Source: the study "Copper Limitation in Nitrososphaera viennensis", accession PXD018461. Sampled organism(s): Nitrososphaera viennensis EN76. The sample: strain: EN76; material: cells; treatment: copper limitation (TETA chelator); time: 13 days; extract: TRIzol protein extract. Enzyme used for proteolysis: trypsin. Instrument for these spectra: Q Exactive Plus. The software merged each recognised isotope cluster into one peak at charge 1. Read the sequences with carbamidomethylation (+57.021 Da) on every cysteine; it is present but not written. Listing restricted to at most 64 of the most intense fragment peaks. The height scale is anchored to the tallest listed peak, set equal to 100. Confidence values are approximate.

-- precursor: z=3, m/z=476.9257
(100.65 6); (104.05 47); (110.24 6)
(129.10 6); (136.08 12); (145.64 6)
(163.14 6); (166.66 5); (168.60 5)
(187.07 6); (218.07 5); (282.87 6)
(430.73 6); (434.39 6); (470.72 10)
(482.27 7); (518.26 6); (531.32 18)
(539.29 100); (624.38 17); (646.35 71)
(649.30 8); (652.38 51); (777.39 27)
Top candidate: RLPDGLMDEVRK
Posterior probability: 90%
Lower-ranked matches: none close
Modified residues: none | Calculated mass: 1427.7555 Da | Share of listed intensity explained: 77% | Bond coverage: 5 of 11 | Species: Nitrososphaera viennensis
Peak assignments: 531.32 = y4; 646.35 = y5; 777.39 = y6; 482.27 = b4; 539.29 = b5; 652.38 = b6; 129.10 = y1-18; 624.38 = a6; 104.05 = immonium M